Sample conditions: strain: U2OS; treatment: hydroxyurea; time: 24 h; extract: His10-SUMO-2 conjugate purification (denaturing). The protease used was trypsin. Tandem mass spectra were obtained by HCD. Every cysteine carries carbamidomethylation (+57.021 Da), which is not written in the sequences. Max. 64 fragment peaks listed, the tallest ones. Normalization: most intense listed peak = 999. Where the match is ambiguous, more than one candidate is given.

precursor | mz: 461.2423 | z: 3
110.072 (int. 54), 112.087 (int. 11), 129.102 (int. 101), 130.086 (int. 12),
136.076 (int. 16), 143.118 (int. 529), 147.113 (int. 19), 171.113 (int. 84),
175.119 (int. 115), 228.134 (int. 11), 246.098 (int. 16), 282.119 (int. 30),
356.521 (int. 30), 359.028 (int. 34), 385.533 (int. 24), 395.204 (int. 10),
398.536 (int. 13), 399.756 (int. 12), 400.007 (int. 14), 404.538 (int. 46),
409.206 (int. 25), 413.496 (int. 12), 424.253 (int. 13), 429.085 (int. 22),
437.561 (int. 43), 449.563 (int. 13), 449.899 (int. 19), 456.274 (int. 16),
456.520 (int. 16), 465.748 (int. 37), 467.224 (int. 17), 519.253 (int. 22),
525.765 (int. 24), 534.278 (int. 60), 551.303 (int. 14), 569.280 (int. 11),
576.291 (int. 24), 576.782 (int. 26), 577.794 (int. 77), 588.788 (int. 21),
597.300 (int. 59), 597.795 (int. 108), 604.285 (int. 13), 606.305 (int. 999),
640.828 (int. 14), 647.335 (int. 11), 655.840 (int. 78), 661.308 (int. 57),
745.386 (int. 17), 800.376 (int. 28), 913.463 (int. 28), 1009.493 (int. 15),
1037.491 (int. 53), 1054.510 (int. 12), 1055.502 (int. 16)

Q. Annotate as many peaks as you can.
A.
- 175.119: y1+ +R
- 467.224: y3+ +YE
- 604.285: y4+ +H
- 661.308: y5+ +G
- 409.206: y6++ +R
- 465.748: y7++ +I
- 534.278: y8++ +H
- 577.794: y9++ +S
- 385.533: y9+++
- 606.305: y10++ +G
- 404.538: y10+++
- 655.840: y11++ +V
- 437.561: y11+++
- 171.113: b2+ +AV
- 228.134: b3+ +G
- 800.376: y6-NH3+
- 913.463: y7-NH3+
- 525.765: y8-NH3++
- 569.280: y9-NH3++
- 597.300: y10-H2O++
- 597.795: y10-NH3++
- 143.118: a2+
- 282.119: int(GSH)
- 395.204: int(GSHI)
- 110.072: immonium H
- 112.087: immonium R-NH3
- 136.076: immonium Y

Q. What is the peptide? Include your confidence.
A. AVGSHIRGHYER (high, 99%)